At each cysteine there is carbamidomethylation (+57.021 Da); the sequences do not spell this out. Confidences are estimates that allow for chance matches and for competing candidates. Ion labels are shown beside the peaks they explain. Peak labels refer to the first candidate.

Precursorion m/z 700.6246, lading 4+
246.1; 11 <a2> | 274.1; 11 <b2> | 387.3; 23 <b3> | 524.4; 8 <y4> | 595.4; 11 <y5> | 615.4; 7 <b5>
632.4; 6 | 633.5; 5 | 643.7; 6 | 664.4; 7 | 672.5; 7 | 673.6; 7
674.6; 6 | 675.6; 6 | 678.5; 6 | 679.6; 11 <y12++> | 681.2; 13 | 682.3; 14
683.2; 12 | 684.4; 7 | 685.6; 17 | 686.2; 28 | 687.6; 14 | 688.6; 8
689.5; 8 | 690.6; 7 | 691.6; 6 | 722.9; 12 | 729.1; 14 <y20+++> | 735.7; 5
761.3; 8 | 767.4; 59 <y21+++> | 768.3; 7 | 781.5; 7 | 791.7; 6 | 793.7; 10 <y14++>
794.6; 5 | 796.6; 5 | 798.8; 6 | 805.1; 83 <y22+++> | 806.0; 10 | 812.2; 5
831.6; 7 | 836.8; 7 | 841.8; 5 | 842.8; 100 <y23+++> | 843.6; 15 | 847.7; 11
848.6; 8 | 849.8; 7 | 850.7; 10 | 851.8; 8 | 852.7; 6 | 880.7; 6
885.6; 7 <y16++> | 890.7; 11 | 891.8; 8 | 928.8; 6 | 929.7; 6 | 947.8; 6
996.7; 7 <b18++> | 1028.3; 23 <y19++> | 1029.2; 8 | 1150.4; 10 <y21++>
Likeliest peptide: CLLLDEPTSALDIAHQVDVLALVHR with an M+1 precursor
Est. probability: 90%
PTMs: only the fixed ones
Bonds covered: 11 of 24
Precursor neutral mass: 2798.469 Da (M+1 peak)

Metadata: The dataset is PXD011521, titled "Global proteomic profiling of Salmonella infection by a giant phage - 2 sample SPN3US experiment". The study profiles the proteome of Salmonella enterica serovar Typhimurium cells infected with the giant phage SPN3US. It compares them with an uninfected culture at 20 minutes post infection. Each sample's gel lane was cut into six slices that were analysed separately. Proteolytic enzyme: trypsin. Run on LTQ Orbitrap Velos. Fragments were measured at unit resolution, so match them within 0.5 m/z.